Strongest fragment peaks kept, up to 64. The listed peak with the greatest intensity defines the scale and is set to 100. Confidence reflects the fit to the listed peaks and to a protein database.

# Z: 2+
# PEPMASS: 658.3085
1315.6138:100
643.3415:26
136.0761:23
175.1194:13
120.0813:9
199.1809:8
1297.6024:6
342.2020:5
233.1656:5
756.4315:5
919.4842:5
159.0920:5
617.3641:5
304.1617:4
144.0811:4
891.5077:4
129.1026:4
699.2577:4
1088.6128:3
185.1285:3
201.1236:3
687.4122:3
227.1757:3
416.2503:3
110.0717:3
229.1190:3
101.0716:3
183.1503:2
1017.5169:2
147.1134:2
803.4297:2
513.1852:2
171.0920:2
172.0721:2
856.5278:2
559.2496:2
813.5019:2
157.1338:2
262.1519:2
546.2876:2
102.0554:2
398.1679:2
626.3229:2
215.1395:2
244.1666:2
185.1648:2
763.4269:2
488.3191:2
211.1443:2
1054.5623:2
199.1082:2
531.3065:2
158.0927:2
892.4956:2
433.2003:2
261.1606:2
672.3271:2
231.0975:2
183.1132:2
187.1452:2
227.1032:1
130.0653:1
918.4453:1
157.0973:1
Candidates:
1. FLDDADELLSR, carrying a sodium ion in place of a proton (+21.982 Da) at an undetermined site	0.40
Neutral mass: 1314.602 Da
Peak identities: 1315.61 [precursor] | 175.12 [y1] | 120.08 [immonium F] | 233.17 [a2] | 617.36 [y5] | 699.26 [b6] | 803.43 [y7] | 262.15 [y2] | 102.06 [immonium E] | 398.17 [b3] | 488.32 [y4] | 158.09 [y1-NH3] | 261.16 [b2] | 918.45 [y8]

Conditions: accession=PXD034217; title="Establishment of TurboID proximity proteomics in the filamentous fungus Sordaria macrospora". Sample from Sordaria macrospora. The study establishes TurboID-based proximity labeling (BioID) in the filamentous fungus Sordaria macrospora, using the STRIPAK complex interactor SCI1 as bait. Four biological replicates of a deletion strain complemented with SCI1-TurboID and four of a control strain expressing free TurboID were biotin-boosted, and biotinylated proteins were affinity-enriched and quantified label-free. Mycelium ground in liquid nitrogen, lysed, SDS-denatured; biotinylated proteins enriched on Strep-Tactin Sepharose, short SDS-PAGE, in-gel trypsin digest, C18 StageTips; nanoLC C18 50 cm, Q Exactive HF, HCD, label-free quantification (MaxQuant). Proteins were proteolysed with trypsin. The instrument in this experiment was Q Exactive HF. Processing: isotope clusters collapsed and converted to charge 1; other peaks left as measured.